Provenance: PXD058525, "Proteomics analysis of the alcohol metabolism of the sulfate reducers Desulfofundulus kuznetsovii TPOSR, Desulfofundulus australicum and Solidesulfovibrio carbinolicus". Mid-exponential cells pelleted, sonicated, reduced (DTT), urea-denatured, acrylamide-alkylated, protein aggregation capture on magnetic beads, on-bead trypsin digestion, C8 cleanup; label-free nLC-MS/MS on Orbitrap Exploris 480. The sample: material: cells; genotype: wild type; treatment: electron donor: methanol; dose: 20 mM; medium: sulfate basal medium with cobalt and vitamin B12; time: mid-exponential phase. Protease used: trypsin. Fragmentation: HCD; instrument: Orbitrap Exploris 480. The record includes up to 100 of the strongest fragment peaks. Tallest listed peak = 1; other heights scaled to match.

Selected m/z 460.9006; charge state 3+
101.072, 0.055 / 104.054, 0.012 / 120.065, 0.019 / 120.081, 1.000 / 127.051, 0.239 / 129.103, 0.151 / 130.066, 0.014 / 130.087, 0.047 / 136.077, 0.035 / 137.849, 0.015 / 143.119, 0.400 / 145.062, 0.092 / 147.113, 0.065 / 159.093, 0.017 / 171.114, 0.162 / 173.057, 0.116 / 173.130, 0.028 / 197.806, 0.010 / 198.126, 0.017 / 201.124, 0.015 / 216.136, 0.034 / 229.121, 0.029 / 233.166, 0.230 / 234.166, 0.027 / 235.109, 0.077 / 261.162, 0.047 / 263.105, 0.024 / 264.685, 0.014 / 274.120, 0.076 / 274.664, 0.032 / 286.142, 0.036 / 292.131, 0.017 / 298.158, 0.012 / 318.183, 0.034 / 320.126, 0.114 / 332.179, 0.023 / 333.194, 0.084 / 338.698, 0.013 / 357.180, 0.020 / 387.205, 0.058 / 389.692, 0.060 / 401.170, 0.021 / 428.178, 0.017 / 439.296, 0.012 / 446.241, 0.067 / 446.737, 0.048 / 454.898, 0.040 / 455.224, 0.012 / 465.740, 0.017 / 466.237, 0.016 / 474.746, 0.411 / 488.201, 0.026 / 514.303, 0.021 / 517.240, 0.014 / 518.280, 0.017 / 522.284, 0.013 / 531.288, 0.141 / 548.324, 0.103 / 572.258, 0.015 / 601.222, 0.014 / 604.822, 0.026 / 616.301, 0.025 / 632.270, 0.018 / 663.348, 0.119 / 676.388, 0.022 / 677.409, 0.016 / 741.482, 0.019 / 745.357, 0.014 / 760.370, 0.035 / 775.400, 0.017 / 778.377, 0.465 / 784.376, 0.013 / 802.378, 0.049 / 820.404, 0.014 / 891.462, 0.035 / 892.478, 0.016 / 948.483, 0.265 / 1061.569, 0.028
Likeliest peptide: GDFLGLDDSKWK
Conf.: 0.99
Mods: none | Calculated mass: 1379.6721 Da | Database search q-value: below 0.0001 | Source protein: Adenylyl-sulfate reductase subunit alpha (aprA, A0A4P6HRV0) | Location: 626-637 | Measured neutral mass: 1379.680 Da
Fragment annotation: {"immonium F": 120.08, "y1-H2O": 129.10, "y1-NH3": 130.09, "internal-LG-CO": 143.12, "a2": 145.06, "y1": 147.11, "immonium W": 159.09, "internal-LG": 171.11, "b2": 173.06, "internal-SK-H2O": 198.13, "internal-LD-CO": 201.12, "internal-SK": 216.14, "internal-LD": 229.12, "internal-FL-CO": 233.17, "internal-DF-CO": 235.11, "internal-FL": 261.16, "internal-DF": 263.11, "y4²⁺": 274.66, "internal-GLD": 286.14, "a3": 292.13, "internal-FLG": 318.18, "b3": 320.13, "y5²⁺": 332.18, "y2": 333.19, "y6²⁺": 389.69, "internal-GLDD": 401.17, "parent-H2O³⁺": 454.90, "parent-NH3³⁺": 455.22, "y8-H2O²⁺": 465.74, "y8-NH3²⁺": 466.24, "y8²⁺": 474.75, "internal-DSKW": 517.24, "y9-H2O²⁺": 522.28, "y9²⁺": 531.29, "y4": 548.32, "y10²⁺": 604.82, "y5": 663.35, "y6-H2O": 760.37, "y6": 778.38, "y7": 891.46, "y8": 948.48, "y9": 1061.57}